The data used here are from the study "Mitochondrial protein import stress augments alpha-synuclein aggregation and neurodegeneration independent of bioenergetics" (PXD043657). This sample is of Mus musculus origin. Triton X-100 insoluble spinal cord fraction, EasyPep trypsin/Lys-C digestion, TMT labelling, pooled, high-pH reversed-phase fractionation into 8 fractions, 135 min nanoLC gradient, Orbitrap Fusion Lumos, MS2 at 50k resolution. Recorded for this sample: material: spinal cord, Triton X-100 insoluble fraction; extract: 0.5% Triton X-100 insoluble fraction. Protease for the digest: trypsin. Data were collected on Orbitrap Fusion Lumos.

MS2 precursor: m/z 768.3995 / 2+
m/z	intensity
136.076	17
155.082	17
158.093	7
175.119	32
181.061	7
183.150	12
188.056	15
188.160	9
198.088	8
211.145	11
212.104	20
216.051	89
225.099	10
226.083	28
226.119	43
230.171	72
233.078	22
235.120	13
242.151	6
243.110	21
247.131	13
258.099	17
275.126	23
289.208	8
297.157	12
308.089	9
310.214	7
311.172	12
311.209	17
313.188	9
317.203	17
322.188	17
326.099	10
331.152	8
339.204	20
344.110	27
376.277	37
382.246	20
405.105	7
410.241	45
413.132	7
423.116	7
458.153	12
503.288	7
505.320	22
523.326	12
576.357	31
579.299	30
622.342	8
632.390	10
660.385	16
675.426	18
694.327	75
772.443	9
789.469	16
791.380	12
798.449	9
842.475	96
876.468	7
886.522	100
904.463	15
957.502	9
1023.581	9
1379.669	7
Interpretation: [+229.1629]-SFDDPIVQTER (prob. 99%)
Modified residues: a TMT 6/10/11-plex tag on the N-terminus
Chemical formula: C64[13C]4H107N16[15N]O23
Monoisotopic mass: 1534.7830 Da
Error: +0.9 ppm
Intensity explained: 29%
Cleavages seen: 6 of 10
Source protein: Heat shock 70 kDa protein 4L (Hspa4l, P48722)
Residues: 74-84
Species: Mus musculus
Residues the ladder does not order: F2-D3, V7-E10
Fragment annotation: 158.09 (y1-NH3), 175.12 (y1), 230.17 (cleaved tag), 289.21 (a1), 310.21 (int(PIV)), 317.20 (b1), 579.30 (b3), 694.33 (b4), 791.38 (b5), 842.48 (y7), 876.47 (a6), 904.46 (b6), 957.50 (y8)